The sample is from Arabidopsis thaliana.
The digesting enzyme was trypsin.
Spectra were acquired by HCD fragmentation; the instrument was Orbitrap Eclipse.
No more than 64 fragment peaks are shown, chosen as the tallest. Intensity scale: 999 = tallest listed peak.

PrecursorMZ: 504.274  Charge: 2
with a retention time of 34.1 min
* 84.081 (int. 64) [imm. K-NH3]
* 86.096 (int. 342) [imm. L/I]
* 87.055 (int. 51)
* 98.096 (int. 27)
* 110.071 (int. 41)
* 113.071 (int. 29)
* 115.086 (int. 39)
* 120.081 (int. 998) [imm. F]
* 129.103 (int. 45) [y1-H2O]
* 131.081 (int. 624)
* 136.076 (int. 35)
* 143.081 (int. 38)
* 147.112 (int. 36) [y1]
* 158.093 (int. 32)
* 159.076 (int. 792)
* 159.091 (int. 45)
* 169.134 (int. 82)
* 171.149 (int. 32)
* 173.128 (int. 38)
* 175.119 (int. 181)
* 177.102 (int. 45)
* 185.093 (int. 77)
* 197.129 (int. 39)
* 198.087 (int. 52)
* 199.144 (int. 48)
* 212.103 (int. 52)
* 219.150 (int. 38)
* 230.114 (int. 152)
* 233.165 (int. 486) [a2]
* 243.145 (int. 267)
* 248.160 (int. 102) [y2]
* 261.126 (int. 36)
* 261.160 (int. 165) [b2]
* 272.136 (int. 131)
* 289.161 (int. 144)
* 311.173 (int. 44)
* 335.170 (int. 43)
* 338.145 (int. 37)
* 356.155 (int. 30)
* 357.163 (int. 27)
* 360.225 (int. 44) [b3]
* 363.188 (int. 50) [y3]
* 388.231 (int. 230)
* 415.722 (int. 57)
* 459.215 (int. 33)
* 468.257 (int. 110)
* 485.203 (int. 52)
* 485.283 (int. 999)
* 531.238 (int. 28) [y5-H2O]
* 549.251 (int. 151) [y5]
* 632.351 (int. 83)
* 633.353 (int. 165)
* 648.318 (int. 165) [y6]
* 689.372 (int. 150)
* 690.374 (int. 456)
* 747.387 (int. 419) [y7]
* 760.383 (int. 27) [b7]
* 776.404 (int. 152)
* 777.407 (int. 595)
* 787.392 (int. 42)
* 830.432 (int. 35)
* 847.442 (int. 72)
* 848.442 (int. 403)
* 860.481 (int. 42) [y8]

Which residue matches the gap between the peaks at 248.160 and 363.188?
The difference is 115.028, which corresponds to aspartate (D), residue mass 115.027.

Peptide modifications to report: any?
Nope.

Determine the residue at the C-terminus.
Lysine, written K.

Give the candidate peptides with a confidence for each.
FIVVADDTK
Confidence: confident

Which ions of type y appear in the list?
y1, y2, y3, y5, y6, y7 and y8.